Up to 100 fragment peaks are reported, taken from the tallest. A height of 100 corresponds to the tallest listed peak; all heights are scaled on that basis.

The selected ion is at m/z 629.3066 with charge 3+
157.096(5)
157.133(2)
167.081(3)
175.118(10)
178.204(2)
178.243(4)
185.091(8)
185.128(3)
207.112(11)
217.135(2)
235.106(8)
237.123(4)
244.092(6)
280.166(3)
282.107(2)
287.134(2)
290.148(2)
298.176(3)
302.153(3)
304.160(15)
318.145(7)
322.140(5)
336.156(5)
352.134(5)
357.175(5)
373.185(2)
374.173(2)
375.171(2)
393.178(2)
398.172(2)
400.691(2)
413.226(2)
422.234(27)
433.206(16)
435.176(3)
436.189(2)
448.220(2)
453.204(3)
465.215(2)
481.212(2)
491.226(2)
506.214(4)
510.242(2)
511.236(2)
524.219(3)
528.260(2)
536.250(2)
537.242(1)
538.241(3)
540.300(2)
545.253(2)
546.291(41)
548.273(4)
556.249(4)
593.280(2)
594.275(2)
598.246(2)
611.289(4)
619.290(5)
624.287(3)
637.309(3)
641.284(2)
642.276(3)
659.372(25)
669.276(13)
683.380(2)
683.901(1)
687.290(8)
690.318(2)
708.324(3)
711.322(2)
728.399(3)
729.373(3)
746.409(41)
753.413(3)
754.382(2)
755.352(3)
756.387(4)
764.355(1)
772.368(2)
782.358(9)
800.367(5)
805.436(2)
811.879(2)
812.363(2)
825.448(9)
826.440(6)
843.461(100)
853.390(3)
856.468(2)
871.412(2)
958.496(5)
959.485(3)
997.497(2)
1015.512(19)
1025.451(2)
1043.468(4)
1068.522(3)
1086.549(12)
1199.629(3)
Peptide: YATYGMLAGDPSILEER (very strong)
Modified residues: none; Molecular formula: C83H128N20O28S; Theoretical neutral mass: 1884.8928 Da; Intensity explained: 78%; Cleavages seen: 14 of 16; Neutral mass: 1884.898 Da; Order not fixed by the main ion series: Y1-A2, Y4-G5
Peaks accounted for: y7 843.461; y6 746.409; y4 546.291; y7²⁺ 422.234; y5 659.372; y9 1015.512; y3 433.206; y2 304.160; b6-H2O 669.276; y10 1086.549; a2 207.112; y1 175.118; y7-H2O 825.448; b7-H2O 782.358; int PS 185.091; b2 235.106; b6 687.290; b3-H2O 318.145; int AGD 244.092; y7-NH3 826.440; b3 336.156; int YGM 352.134; int PS-CO 157.096; y8 958.496; b7 800.367; int TYG 322.140; b10 1043.468; b5 556.249; int GML 302.153; y6-H2O 728.399; int PSI-H2O 280.166; int PS-H2O 167.081; int PSI 298.176; int LA 185.128; b8-H2O 853.390; y11 1199.629; y10-H2O 1068.522; y6-NH3 729.373; int LA-CO 157.133; y9-H2O 997.497; b10-H2O 1025.451; int ATYG 393.178; b8 871.412; y7-H2O²⁺ 413.226; y2-NH3 287.134; b4-H2O 481.212

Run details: The sample comes from Pyropia haitanensis. Recorded for this sample: material: thalli; treatment: desiccation to 5% relative water content. Digestion was done with trypsin. These are HCD spectra acquired on Orbitrap Fusion Lumos.